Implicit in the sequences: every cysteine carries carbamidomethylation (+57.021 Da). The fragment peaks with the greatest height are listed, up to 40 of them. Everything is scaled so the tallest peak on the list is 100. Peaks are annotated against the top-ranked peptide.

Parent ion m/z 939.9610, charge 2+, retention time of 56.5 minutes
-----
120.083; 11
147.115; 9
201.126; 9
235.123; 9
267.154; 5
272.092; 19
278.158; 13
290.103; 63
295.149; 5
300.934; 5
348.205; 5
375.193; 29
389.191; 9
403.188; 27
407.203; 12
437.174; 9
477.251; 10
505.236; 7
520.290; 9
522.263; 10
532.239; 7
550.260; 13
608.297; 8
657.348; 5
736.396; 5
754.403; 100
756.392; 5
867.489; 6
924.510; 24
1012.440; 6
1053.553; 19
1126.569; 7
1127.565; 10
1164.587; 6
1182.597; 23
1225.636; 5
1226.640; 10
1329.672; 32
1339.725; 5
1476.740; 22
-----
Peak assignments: {"147.115": "y1+", "278.158": "y2+", "407.203": "y3+", "520.290": "y4+", "657.348": "y5+", "754.403": "y6+", "867.489": "y7+", "924.510": "y8+", "1053.553": "y9+", "1182.597": "y10+", "1329.672": "y11+", "1476.740": "y12+", "290.103": "b3+", "403.188": "b4+", "550.260": "b5+", "1012.440": "b9+", "389.191": "y3-H2O+", "736.396": "y6-H2O+", "1164.587": "y10-H2O+", "272.092": "b3-H2O+", "375.193": "a4+", "522.263": "a5+", "235.123": "int. PH", "267.154": "int. FF-CO", "295.149": "int. FF", "477.251": "int. PHIE", "608.297": "int. PHIEM", "120.083": "imm F"}
Call: SSDIFFEEGIPHIEMK (confidence 99%)
Precursor error: +10.9 ppm; Bond coverage: 13 of 15; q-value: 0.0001; Observed mass: 1877.907 Da

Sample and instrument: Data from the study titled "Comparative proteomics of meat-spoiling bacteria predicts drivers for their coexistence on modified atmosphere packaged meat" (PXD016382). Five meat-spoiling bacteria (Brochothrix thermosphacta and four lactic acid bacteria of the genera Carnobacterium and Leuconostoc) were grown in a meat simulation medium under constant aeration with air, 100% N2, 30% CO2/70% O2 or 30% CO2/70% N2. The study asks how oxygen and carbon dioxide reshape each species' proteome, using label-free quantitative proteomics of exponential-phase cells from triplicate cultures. The sample: material: bacterial cells; medium: meat simulation medium; time: exponential growth phase. Enzyme: trypsin. Fragmentation: HCD; instrument: Q Exactive HF-X.